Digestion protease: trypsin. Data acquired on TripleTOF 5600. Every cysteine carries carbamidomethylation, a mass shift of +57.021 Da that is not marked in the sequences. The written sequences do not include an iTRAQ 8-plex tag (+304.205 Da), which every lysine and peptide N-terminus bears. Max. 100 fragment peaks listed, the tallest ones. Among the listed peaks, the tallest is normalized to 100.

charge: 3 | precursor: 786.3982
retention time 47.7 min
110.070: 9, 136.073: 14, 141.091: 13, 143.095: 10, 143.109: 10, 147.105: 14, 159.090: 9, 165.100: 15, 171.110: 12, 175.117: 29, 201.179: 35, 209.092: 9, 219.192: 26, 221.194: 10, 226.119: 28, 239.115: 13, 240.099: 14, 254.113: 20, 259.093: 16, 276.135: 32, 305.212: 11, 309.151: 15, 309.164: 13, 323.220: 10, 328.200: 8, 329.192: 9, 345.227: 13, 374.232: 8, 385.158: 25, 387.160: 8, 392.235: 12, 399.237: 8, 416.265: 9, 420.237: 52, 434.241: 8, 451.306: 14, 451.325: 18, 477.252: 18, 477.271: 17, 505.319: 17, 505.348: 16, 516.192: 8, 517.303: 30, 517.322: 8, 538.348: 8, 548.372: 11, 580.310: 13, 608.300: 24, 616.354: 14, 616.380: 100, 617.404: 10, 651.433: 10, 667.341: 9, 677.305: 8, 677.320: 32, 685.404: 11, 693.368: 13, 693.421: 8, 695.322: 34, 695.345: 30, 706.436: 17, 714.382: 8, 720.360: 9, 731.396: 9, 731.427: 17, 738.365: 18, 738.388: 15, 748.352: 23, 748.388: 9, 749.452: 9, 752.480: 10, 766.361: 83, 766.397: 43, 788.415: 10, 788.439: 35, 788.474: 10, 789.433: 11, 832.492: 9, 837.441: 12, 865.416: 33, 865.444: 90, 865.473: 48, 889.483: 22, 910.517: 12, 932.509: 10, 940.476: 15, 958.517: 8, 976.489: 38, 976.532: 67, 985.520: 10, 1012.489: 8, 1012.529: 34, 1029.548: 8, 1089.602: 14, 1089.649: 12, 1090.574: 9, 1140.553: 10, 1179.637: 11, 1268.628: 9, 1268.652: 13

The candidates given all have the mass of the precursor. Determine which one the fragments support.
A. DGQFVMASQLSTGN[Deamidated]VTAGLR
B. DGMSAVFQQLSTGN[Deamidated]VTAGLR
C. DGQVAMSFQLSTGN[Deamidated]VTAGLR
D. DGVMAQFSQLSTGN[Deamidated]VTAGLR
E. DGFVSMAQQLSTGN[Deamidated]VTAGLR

Best fit: B
Matches among the b and y ions: 14 for A, 19 for B, 14 for C, 14 for D and 15 for E.

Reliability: very strong, 99%
Matched peaks: y1 175.117, y3 345.227, y4 416.265, y5 517.303, y6 616.380, y7 731.396, y8 788.415, y9 889.483, y10 976.489, y11 1089.602, b1 420.237, b2 477.252, b3 608.300, b4 695.345, b5 766.361, b6 865.444, b7 1012.489, b8 1140.553, b9 1268.628, y3-NH3 328.200, y4-NH3 399.237, y7-NH3 714.382, y14-NH3++ 738.388, b4-H2O 677.320, b5-H2O 748.352, a1 392.235, a3 580.310, a6 837.441, cleaved tag 305.212